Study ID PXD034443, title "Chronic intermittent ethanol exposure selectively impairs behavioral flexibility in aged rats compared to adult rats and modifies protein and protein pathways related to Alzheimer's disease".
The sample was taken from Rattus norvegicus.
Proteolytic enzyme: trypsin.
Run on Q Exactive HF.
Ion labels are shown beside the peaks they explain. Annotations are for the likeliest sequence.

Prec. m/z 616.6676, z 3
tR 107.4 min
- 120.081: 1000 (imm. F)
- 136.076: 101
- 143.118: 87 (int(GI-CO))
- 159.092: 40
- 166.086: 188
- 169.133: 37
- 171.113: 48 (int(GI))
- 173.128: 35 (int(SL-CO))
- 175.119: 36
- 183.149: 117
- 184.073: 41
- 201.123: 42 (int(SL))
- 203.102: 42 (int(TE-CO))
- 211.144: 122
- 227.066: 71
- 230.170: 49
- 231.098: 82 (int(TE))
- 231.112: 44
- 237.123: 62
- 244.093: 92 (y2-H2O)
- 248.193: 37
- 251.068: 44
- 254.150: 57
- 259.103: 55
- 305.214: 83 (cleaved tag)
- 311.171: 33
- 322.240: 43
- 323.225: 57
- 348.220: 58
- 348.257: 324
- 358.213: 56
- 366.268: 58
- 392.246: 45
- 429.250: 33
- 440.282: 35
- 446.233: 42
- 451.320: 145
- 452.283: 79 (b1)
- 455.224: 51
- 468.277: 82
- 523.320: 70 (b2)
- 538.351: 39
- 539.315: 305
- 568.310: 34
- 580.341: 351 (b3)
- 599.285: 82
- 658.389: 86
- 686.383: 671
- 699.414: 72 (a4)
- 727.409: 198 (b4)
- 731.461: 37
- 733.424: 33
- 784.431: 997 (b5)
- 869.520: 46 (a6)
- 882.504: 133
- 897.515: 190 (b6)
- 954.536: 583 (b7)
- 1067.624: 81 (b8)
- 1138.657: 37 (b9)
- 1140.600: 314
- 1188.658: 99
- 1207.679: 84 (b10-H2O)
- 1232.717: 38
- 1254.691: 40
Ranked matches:
  [TMTpro]-FAGFGIGLASLFTEN (99%)
Mods: a TMTpro tag on the N-terminus
Calculated monoisotopic mass: 1846.9790 Da
Precursor error: +1.1 ppm
Bond coverage: 9 of 14
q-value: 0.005
Observed mass: 1846.981 Da
Termini: one end was not made by the enzyme